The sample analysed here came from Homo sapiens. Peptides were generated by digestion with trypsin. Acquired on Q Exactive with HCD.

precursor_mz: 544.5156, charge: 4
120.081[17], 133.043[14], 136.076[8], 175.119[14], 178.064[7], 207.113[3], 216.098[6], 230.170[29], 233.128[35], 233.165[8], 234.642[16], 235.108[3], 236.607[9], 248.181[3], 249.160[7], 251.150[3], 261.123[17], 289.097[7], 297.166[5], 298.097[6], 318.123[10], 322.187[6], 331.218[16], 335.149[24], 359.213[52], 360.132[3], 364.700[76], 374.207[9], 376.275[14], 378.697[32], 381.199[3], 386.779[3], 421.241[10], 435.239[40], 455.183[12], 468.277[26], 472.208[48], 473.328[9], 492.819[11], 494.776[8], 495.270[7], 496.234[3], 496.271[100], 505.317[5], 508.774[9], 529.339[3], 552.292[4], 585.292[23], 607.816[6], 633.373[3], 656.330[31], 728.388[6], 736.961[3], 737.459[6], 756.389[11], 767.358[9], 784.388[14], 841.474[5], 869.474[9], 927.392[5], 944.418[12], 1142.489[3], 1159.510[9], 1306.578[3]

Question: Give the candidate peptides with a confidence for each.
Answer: (tmt)-EHPYLFSQC(cam)QAIHC(cam)R
Match confidence: 99%

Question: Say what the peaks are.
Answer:
m/z 120.081: imm. F
m/z 133.043: imm. C(cam)
m/z 136.076: imm. Y
m/z 175.119: y1
m/z 207.113: int. FS-CO
m/z 216.098: int. SQ
m/z 230.170: whole tag
m/z 233.128: int. PY-CO
m/z 235.108: int. FS
m/z 236.607: y3^2
m/z 251.150: int. IH
m/z 261.123: int. PY
m/z 289.097: int. QC(cam)
m/z 297.166: b3^2
m/z 298.097: int. HC(cam)
m/z 318.123: y2-NH3
m/z 322.187: int. AIH
m/z 331.218: a1
m/z 335.149: y2
m/z 359.213: b1
m/z 360.132: int. C(cam)QA
m/z 374.207: int. PYL
m/z 378.697: b4^2
m/z 435.239: b5^2
m/z 455.183: y3-NH3
m/z 468.277: a2
m/z 472.208: y3
m/z 496.271: b2
m/z 508.774: b6^2
m/z 552.292: b7^2
m/z 585.292: y4
m/z 656.330: y5
m/z 728.388: a4
m/z 756.389: b4
m/z 767.358: y6-NH3
m/z 784.388: y6
m/z 841.474: a5
m/z 869.474: b5
m/z 927.392: y7-NH3
m/z 944.418: y7
m/z 1142.489: y9-NH3
m/z 1159.510: y9
m/z 1306.578: y10